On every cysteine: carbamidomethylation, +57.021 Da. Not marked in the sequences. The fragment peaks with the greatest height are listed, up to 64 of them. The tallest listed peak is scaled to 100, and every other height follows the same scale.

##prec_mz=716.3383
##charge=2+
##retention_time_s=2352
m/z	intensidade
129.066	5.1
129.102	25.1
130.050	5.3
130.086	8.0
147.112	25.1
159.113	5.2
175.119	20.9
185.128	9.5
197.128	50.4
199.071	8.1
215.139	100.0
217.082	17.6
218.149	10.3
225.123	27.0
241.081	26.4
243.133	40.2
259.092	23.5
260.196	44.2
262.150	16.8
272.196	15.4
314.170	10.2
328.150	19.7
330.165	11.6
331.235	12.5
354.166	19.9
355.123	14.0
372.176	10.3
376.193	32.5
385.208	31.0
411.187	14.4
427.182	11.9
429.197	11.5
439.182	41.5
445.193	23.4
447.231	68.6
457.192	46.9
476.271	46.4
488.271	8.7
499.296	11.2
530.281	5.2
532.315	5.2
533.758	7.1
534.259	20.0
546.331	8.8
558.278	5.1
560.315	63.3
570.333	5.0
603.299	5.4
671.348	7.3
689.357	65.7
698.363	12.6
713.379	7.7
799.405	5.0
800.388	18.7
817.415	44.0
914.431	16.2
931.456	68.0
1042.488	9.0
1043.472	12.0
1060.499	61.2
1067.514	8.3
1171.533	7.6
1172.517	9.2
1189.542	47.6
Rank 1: ELEENQELANSR 99%
PTMs: none
Cleavage: one end was not made by the enzyme
Stretches of unproven order: E1-L2
Peak annotations:
- 175.119: y1
- 262.150: y2
- 376.193: y3
- 447.231: y4
- 560.315: y5
- 689.357: y6
- 817.415: y7
- 931.456: y8
- 1060.499: y9
- 1189.542: y10
- 243.133: b2
- 372.176: b3
- 671.348: y6-H2O
- 799.405: y7-H2O
- 800.388: y7-NH3
- 914.431: y8-NH3
- 1042.488: y9-H2O
- 1043.472: y9-NH3
- 1171.533: y10-H2O
- 1172.517: y10-NH3
- 225.123: b2-H2O
- 354.166: b3-H2O
- 215.139: a2
- 185.128: internal LA
- 241.081: internal EE-H2O
- 259.092: internal EE
- 314.170: internal ELA

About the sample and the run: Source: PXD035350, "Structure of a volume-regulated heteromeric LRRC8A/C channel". Species listed for the study: Homo sapiens and Mus musculus. Proteins were cut into peptides with trypsin. Spectra from Orbitrap Exploris 480.